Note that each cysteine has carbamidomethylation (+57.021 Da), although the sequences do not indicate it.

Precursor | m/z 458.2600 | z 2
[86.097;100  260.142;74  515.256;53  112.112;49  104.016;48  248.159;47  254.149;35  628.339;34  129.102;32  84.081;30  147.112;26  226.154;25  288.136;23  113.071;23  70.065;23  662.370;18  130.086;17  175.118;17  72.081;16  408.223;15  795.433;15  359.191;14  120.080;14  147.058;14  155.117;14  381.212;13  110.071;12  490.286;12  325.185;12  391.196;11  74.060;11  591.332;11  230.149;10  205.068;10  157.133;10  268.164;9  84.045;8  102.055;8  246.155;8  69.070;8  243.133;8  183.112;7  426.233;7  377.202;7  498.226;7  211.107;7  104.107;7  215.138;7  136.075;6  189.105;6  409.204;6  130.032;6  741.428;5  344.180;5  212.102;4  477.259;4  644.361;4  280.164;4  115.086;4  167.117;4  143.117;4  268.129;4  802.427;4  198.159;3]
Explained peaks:
L/I immonium 86.097
a1 112.112
y2 248.159
b2 254.149
y1-18 129.102
K-17 immonium 84.081
y1 147.112
a2 226.154
y6 662.370
y1-17 130.086
b4-18 408.223
y3-18 359.191
y4 490.286
b3 325.185
T immonium 74.060
y5 591.332
y2-18 230.149
E-18 immonium 84.045
E immonium 102.055
b4 426.233
y3 377.202
b4-17 409.204
internal-TLE 344.180
y6-18 644.361
Assignment: (+26)-INATLETK
P(correct): 85%
Lower-ranked matches: something else (15%)
Calculated monoisotopic mass: 914.5073 Da
Share of listed intensity explained: 48%
Backbone bonds with an ion: 6 of 7
Precursor neutral mass: 914.505 Da
Order not shown by the fragments: I1-N2

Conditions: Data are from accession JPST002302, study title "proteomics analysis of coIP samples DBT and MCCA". The sample was sourced from Mus musculus. Conditions of this sample: genotype: wild type; treatment: anti-MCCA antibody pull-down. Protease: trypsin. Which instrument and fragmentation? Q Exactive and HCD.